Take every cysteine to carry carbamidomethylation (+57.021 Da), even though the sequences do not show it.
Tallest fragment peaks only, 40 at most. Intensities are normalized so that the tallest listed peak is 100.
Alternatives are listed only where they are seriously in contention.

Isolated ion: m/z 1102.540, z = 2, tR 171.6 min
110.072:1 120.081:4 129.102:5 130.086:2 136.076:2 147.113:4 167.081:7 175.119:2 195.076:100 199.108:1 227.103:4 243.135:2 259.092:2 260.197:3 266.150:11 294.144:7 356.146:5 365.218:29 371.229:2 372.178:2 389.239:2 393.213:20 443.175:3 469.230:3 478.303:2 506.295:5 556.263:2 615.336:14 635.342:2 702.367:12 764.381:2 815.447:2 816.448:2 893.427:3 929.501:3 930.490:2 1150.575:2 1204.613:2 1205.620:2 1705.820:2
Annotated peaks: 120.081 is imm(F); 129.102 is y(1)-H2O; 130.086 is y(1)-NH3; 147.113 is y(1); 260.197 is y(2); 371.229 is y(3)-H2O; 389.239 is y(3); 615.336 is y(5); 702.367 is y(6); 815.447 is y(7); 929.501 is y(8); 1204.613 is y(10); 1205.620 is y(10) isotope
What it could be:
#1 [+42.0106]-QMVVLEEEFQNISPEELK (prob. 90%)
PTMs: acetylation on the N-terminus
Calculated monoisotopic mass: 2203.0719 Da
Share of listed intensity explained: 20%
Bond coverage: 8 of 17
Order taken from the database: Q1-E8, F9-Q10, P14-E15

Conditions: The specimen is from Homo sapiens. Sample conditions: material: peripheral blood mononuclear cells; treatment: inflammatory stimulation; extract: cytoplasmic protein fraction; method: Q Exactive, shotgun LC-MS/MS. The peptides come from proteins digested with trypsin. MS/MS fragmentation: HCD.